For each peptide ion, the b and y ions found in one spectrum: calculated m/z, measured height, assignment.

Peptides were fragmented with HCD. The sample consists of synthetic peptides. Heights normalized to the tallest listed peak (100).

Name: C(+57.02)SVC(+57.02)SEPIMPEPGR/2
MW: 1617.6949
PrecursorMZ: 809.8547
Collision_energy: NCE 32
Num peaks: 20
175.119 13 y(1)
232.140 8 y(2)
248.070 20 b(2)
329.193 33 y(3)
347.138 22 b(3)
448.737 2 y(8)^2
507.169 11 b(4)
555.289 53 y(5)
556.774 1 y(10)^2
686.323 18 y(12)^2
686.329 18 y(6)
723.244 1 b(6)
896.466 100 y(8)
933.380 1 b(8)
1025.508 14 y(9)
1064.421 1 b(9)
1112.541 33 y(10)
1161.474 1 b(10)
1272.571 19 y(11)
1371.640 12 y(12)

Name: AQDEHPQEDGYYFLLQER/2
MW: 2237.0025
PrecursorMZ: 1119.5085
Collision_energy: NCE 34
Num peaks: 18
175.119 97 y(1)
200.103 14 b(2)
315.130 18 b(3)
432.220 8 y(3)
444.173 6 b(4)
545.304 11 y(4)
581.231 47 b(5)
658.388 11 y(5)
678.284 6 b(6)
805.457 11 y(6)
829.396 10 y(13)^2
897.926 6 y(14)^2
968.520 14 y(7)
1188.605 47 y(9)
1303.632 19 y(10)
1432.674 10 y(11)
1560.733 13 y(12)
1657.786 100 y(13)

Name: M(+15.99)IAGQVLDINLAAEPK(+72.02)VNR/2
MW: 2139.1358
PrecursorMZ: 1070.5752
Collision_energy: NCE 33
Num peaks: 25
175.119 16 y(1)
261.127 45 b(2)
289.162 12 y(2)
332.164 47 b(3)
388.230 10 y(3)
389.185 6 b(4)
517.244 22 b(5)
616.312 21 b(6)
685.399 100 y(5)
729.396 5 b(7)
814.442 24 y(6)
844.423 10 b(8)
885.479 39 y(7)
956.516 59 y(8)
957.507 33 b(9)
1069.600 26 y(9)
1183.643 75 y(10)
1184.634 50 b(11)
1296.727 47 y(11)
1411.754 58 y(12)
1524.838 71 y(13)
1623.906 30 y(14)
1751.965 5 y(15)
1808.986 14 y(16)
1880.024 8 y(17)

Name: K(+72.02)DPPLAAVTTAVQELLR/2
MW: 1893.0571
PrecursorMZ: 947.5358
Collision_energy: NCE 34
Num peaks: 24
175.119 15 y(1)
288.203 2 y(2)
316.150 10 b(2)
401.287 4 y(3)
413.203 8 b(3)
510.256 3 b(4)
530.330 2 y(4)
623.340 3 b(5)
658.388 5 y(5)
694.377 4 b(6)
741.438 3 y(14)^2
757.457 6 y(6)
765.414 5 b(7)
789.964 100 y(15)^2
828.494 10 y(7)
864.483 4 b(8)
929.541 13 y(8)
1030.589 41 y(9)
1129.658 31 y(10)
1200.695 39 y(11)
1271.732 33 y(12)
1384.816 8 y(13)
1481.869 22 y(14)
1578.921 12 y(15)

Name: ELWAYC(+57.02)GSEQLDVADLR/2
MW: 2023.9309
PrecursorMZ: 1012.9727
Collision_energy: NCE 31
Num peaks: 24
175.119 92 y(1)
243.134 47 b(2)
288.203 100 y(2)
403.230 4 y(3)
429.213 31 b(3)
474.267 45 y(4)
500.250 95 b(4)
573.293 4 y(10)^2
573.336 51 y(5)
663.314 26 b(5)
681.820 10 y(12)^2
688.362 30 y(6)
763.351 30 y(13)^2
801.446 17 y(7)
880.366 9 b(7)
891.909 6 y(15)^2
929.505 13 y(8)
948.451 11 y(16)^2
1096.440 9 b(9)
1145.580 54 y(10)
1202.601 57 y(11)
1362.632 40 y(12)
1525.695 40 y(13)
1596.732 30 y(14)

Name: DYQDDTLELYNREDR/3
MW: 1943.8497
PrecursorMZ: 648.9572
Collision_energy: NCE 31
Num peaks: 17
175.119 47 y(1)
279.098 21 b(2)
290.146 23 y(2)
407.156 5 b(3)
419.188 8 y(3)
426.702 7 y(6)^2
483.244 17 y(7)^2
522.183 2 b(4)
547.765 19 y(8)^2
604.307 14 y(9)^2
654.831 48 y(10)^2
712.344 52 y(11)^2
769.858 100 y(12)^2
833.887 88 y(13)^2
965.480 2 y(7)
1094.522 2 y(8)
1308.654 1 y(10)

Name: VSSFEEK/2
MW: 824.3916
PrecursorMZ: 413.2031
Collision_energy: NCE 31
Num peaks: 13
147.113 11 y(1)
187.108 31 b(2)
274.140 1 b(3)
276.155 29 y(2)
276.637 1 y(4)^2
320.153 1 y(5)^2
363.669 1 y(6)^2
405.198 14 y(3)
421.208 1 b(4)
550.251 1 b(5)
552.266 15 y(4)
639.298 62 y(5)
726.330 100 y(6)

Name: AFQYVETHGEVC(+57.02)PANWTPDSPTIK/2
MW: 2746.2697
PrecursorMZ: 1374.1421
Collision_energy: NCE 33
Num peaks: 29
147.113 5 y(1)
219.113 10 b(2)
260.197 11 y(2)
347.171 35 b(3)
361.245 5 y(3)
458.297 42 y(4)
510.235 22 b(4)
545.329 54 y(5)
609.303 10 b(5)
660.356 5 y(6)
738.346 5 b(6)
757.409 100 y(7)
858.457 24 y(8)
954.949 3 y(17)^2
976.452 12 b(8)
1005.473 5 y(18)^2
1033.474 6 b(9)
1044.536 15 y(9)
1158.579 5 y(10)
1162.516 24 b(10)
1261.585 21 b(11)
1326.669 18 y(12)
1421.615 21 b(12)
1486.699 9 y(13)
1589.705 4 b(14)
1703.748 6 b(15)
1771.832 10 y(16)
1908.891 5 y(17)
1990.875 5 b(17)

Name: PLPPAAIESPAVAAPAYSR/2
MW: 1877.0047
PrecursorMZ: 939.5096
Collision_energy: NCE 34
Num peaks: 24
175.119 19 y(1)
211.144 14 b(2)
262.151 1 y(2)
308.197 1 b(3)
425.214 2 y(3)
496.251 2 y(4)
547.324 4 b(6)
593.304 10 y(5)
660.408 1 b(7)
664.341 7 y(6)
666.351 8 y(13)^2
735.378 9 y(7)
785.915 4 y(16)^2
834.441 100 y(17)^2
834.447 100 y(8)
905.484 3 y(9)
1002.537 43 y(10)
1089.569 28 y(11)
1218.611 34 y(12)
1331.695 17 y(13)
1402.733 13 y(14)
1473.770 7 y(15)
1570.822 22 y(16)
1667.875 5 y(17)